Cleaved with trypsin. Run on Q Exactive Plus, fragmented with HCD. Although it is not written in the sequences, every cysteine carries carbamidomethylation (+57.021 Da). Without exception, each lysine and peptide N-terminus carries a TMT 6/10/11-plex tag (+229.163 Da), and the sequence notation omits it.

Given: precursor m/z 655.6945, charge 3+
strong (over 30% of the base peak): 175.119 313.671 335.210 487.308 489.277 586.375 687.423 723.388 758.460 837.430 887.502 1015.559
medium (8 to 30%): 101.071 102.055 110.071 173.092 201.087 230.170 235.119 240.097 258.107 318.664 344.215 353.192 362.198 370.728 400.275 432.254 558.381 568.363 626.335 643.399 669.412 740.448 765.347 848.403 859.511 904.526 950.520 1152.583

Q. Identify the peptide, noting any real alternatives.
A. GLSVTAEQINPHGSAVR
Certainty: secure

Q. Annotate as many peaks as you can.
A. [(723.388, "y7"), (687.423, "b5"), (887.502, "b7"), (489.277, "y5"), (586.375, "b4"), (837.430, "y8"), (758.460, "b6"), (313.671, "y6^2"), (1015.559, "b8"), (175.119, "y1"), (487.308, "b3"), (626.335, "y6"), (101.071, "Imm-Q"), (102.055, "Imm-E"), (669.412, "b5-H2O"), (950.520, "y9"), (362.198, "y7^2"), (230.170, "tag ion"), (110.071, "Imm-H"), (235.119, "internal PH"), (201.087, "internal AE"), (240.097, "internal EQ-H2O"), (173.092, "internal TA"), (740.448, "b6-H2O"), (400.275, "b2"), (258.107, "internal EQ"), (432.254, "y4"), (558.381, "a4"), (859.511, "a7"), (568.363, "b4-H2O"), (353.192, "y7-H2O^2")]

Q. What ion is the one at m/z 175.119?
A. m/z 175.119 corresponds to y1, i.e. the last residue (R), charge 1+.